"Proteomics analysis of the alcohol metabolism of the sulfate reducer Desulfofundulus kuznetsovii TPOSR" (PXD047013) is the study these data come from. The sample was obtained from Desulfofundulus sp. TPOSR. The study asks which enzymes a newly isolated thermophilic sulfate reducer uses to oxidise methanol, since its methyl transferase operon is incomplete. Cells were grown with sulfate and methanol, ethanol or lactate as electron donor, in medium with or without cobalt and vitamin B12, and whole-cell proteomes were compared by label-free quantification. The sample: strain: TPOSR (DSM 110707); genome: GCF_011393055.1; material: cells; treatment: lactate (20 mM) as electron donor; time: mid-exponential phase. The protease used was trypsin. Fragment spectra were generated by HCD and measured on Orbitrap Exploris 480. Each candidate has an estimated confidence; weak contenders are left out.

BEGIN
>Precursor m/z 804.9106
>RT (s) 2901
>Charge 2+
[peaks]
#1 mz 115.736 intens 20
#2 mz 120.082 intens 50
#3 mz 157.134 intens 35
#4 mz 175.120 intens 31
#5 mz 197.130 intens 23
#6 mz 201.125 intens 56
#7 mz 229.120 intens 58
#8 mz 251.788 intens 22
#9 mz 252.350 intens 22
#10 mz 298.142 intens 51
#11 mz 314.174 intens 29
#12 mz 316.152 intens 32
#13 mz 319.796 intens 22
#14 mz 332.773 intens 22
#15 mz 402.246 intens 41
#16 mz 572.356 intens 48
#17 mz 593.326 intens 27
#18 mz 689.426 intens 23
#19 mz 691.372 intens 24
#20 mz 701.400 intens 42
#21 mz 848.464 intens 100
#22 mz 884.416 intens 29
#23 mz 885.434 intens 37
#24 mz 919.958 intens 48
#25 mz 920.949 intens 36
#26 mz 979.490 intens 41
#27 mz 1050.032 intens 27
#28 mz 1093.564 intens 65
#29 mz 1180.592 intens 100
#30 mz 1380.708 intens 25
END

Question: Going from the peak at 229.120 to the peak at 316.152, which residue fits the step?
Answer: The gap amounts to 87.032; the matching residue is serine (S) at residue mass 87.032.

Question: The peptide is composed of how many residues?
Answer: It contains 15 residues.

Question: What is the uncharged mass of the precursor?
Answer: 1607.807 Da = 2 × (m/z − 1.00728).

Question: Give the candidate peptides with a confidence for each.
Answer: DLSLSNMFEAVGAVR
Est. probability: 99%

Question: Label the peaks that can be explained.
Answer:
120.082	imm F
175.120	y1
201.125	a2
229.120	b2
298.142	b3-H2O
316.152	b3
402.246	y4
572.356	y6
701.400	y7
848.464	y8
979.490	y9
1093.564	y10
1180.592	y11
1380.708	y13

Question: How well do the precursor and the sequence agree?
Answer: The mass error is +5.5 ppm, as the calculated m/z is 804.9061.

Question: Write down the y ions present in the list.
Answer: y1, y4, y6, y7, y8, y9, y10, y11 and y13.

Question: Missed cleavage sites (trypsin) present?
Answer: Missed sites: 0.

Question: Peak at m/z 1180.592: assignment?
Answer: m/z 1180.592 corresponds to y11, i.e. the last 11 residues (SNMFEAVGAVR), charge 1+.